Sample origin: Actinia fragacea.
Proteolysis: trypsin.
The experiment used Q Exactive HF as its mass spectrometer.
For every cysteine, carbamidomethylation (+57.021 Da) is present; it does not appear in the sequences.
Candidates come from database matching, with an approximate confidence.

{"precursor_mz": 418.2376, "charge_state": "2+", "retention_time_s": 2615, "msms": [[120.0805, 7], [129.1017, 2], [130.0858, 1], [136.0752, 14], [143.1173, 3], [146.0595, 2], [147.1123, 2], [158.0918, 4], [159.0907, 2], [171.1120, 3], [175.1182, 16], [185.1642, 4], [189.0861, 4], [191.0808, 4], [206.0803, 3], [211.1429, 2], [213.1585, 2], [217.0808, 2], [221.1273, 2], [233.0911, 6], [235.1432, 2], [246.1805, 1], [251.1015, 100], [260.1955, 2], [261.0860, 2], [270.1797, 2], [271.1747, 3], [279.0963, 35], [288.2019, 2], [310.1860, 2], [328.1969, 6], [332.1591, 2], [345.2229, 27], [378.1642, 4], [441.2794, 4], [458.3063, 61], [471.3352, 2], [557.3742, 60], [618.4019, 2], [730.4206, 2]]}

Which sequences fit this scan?
DYVLGLR 99%

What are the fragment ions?
136.0752 imm(Y), 143.1173 LG-CO internal, 158.0918 y1-NH3, 171.1120 LG internal, 175.1182 y1, 185.1642 VL-CO internal, 213.1585 VL internal, 251.1015 a2, 261.0860 b2-H2O, 270.1797 VLG internal, 271.1747 y2-NH3, 279.0963 b2, 288.2019 y2, 328.1969 y3-NH3, 345.2229 y3, 378.1642 b3, 441.2794 y4-NH3, 458.3063 y4, 557.3742 y5

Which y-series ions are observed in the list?
y1, y2, y3, y4 and y5.

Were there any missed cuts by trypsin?
No.

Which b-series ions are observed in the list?
b2 and b3.

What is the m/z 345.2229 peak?
The peak at m/z 345.2229 is y3: the last 3 residues (GLR), charge 1+.